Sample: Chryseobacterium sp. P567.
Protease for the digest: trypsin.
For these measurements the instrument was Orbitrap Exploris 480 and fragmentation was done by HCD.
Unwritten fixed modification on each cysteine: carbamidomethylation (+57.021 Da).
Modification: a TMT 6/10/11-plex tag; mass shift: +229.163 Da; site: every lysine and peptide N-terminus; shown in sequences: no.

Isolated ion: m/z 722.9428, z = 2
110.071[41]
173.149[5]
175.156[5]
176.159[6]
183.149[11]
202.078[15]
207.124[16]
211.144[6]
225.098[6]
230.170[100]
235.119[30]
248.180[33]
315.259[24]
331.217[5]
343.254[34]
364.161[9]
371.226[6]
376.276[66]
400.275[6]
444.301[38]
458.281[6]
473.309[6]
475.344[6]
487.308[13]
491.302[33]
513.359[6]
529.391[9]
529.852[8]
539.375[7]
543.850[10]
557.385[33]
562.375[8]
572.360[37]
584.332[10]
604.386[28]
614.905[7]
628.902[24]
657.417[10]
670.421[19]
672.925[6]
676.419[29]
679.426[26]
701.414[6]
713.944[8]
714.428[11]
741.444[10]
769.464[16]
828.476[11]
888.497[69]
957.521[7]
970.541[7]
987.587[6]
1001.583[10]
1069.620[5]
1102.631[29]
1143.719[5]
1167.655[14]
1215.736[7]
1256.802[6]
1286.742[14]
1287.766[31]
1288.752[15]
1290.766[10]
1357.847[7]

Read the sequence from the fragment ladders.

From precursor m/z 722.9428 and charge 2+, the neutral mass comes to 1443.871 Da.

The y ladder begins at 19.018 (water plus a proton) and is read from the C-terminus:
y1 376.276: +357.258 = K(+229.16)
y2 475.344: +99.068 = V
y3 562.375: +87.031 = S
y4 676.419: +114.044 = N
y6 888.497: +212.078 = possibly D + P (order not shown)
y7 1001.583: +113.086 = L/I
y8 1102.631: +101.048 = T
Taking the last y ion from MH+ leaves 342.25 = L/I with the terminal +229.16

b ladder (N-terminus first), start = proton (1.007):
b1 343.254: +342.247 = L/I with the terminal +229.16
b2 444.301: +101.047 = T
b3 557.385: +113.084 = L/I
b5 769.464: +212.079 = possibly D + P (order not shown)
b7 970.541: +201.077 = possibly N + S (order not shown)
Last b ion to MH+ minus water: 456.33 = possibly K(+229.16) + V (order not shown)

So far the sequence reads LTL<212.079>NSVK, with masses in place of the unread parts. Each L may be isoleucine.

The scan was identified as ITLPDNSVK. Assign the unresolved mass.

- PD: calculated 212.080, observed 212.079
The whole peptide comes to 1443.870 Da, against 1443.871 measured.

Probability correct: 99%
Marked peaks:
mz,ion
230.170,whole tag
315.259,a1
343.254,b1
376.276,y1
444.301,b2
475.344,y2
529.391,a3
539.375,b3-H2O
557.385,b3
562.375,y3
676.419,y4
714.428,prec-NH3²⁺
769.464,b5
888.497,y6
970.541,b7
1001.583,y7
1102.631,y8